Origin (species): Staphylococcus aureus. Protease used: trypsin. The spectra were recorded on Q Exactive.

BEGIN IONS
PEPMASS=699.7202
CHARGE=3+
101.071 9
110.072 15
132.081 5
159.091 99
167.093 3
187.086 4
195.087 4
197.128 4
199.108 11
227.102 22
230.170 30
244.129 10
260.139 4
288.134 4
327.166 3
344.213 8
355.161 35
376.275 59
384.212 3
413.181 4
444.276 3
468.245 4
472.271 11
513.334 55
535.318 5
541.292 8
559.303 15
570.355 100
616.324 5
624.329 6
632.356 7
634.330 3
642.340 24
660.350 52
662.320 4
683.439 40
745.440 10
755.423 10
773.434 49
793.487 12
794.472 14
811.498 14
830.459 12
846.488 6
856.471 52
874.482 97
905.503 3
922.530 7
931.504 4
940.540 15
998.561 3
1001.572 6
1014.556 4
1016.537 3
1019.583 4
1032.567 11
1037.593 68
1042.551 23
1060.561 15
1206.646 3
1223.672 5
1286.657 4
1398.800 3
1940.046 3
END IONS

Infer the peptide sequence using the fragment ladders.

The precursor ion (m/z 699.7202, charge 3+) has a neutral mass of 2096.139 Da.

Reading the y ions from the C-terminus, with water plus a proton (19.018) as the start:
y1 376.275: +357.257 = K(+229.16)
y2 513.334: +137.059 = H
y3 570.355: +57.021 = G
y4 683.439: +113.084 = L/I
y5 811.498: +128.059 = Q
y6 940.540: +129.042 = E
y7 1037.593: +97.053 = P
y8 1223.672: +186.079 = W
Whole peptide (MH+) minus the last y ion: 873.47 = a gap of unknown composition

b fragments, read from the N-terminus, starting with one proton (1.007):
b1 344.213: +343.206 = N with the terminal +229.16
b2 472.271: +128.058 = Q
b3 559.303: +87.032 = S
b4 660.350: +101.047 = T
b5 773.434: +113.084 = L/I
b6 874.482: +101.048 = T
b7 1060.561: +186.079 = W
b9 1286.657: +226.096 = perhaps E + P (order unknown)

Sequence matched: [TMT6plex]-NQSTITWPEQLGHK[TMT6plex] (theoretical mass 2096.142 Da). Telling L from I takes more than these masses.

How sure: almost certain
Marked peaks: 101.07 [Imm-Q] | 110.07 [Imm-H] | 159.09 [Imm-W] | 167.09 [internal GH-CO] | 195.09 [internal GH] | 199.11 [internal PE-CO] | 227.10 [internal PE] | 230.17 [whole tag] | 260.14 [internal TW-CO] | 288.13 [internal TW] | 344.21 [b1] | 355.16 [internal PEQ] | 376.28 [y1] | 413.18 [internal WPE] | 444.28 [a2] | 468.25 [internal PEQL] | 472.27 [b2] | 513.33 [y2] | 541.29 [b3-H2O] | 559.30 [b3] | 570.36 [y3] | 632.36 [a4] | 642.34 [b4-H2O] | 660.35 [b4] | 662.32 [internal PEQLGH] | 683.44 [y4] | 745.44 [a5] | 755.42 [b5-H2O] | 773.43 [b5] | 794.47 [y5-NH3] | 811.50 [y5] | 846.49 [a6] | 856.47 [b6-H2O] | 874.48 [b6] | 922.53 [y6-H2O] | 940.54 [y6] | 1019.58 [y7-H2O] | 1032.57 [a7] | 1037.59 [y7] | 1042.55 [b7-H2O] | 1060.56 [b7] | 1206.65 [y8-NH3] | 1223.67 [y8] | 1286.66 [b9]